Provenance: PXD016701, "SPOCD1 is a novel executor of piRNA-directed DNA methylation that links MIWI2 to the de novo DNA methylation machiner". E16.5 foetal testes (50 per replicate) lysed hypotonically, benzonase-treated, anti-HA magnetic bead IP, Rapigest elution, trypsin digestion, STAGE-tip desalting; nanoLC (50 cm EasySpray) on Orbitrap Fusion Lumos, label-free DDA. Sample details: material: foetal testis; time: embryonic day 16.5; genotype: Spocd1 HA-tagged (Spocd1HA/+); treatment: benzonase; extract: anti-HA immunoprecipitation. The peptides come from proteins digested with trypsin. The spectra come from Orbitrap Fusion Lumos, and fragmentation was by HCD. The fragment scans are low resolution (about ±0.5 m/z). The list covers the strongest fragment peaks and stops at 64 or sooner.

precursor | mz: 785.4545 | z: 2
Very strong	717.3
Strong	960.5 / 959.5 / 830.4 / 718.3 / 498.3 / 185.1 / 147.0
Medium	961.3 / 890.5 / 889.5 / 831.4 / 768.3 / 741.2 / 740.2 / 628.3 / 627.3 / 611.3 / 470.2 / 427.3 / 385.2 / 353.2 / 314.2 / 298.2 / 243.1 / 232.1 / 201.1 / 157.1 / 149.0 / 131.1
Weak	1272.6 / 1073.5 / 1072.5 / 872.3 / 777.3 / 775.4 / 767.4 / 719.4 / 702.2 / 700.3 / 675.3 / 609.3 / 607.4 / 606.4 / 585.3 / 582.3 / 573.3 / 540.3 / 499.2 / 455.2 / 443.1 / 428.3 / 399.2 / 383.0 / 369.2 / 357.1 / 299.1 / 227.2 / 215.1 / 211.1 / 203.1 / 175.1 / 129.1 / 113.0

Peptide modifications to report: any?
No reportable modification.

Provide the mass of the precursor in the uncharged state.
It comes to 1568.894 Da, via (m/z − 1.00728) × 2.

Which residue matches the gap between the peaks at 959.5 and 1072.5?
The separation is 113.0, consistent with leucine or isoleucine (L/I) at residue mass 113.1.

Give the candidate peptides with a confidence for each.
AIIEAIEIPQFIGR
Match confidence: very strong, 99%

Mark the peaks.
157.1 = a_2 or y_1-H2O | 175.1 = y_1 | 185.1 = b_2 | 215.1 = y_2-NH3 | 232.1 = y_2 | 298.2 = b_3 | 399.2 = a_4 | 427.3 = b_4 | 428.3 = b_4 iso1 | 470.2 = a_5 | 498.3 = b_5 | 499.2 = b_5 iso1 | 611.3 = b_6 | 700.3 = y_6-NH3 | 717.3 = y_6 | 718.3 = y_6 iso1 | 740.2 = b_7 | 830.4 = y_7 | 831.4 = y_7 iso1 | 959.5 = y_8 | 960.5 = y_8 iso1 | 1072.5 = y_9 | 1272.6 = y_11

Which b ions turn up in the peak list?
b2, b3, b4, b5, b6 and b7.

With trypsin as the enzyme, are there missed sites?
None.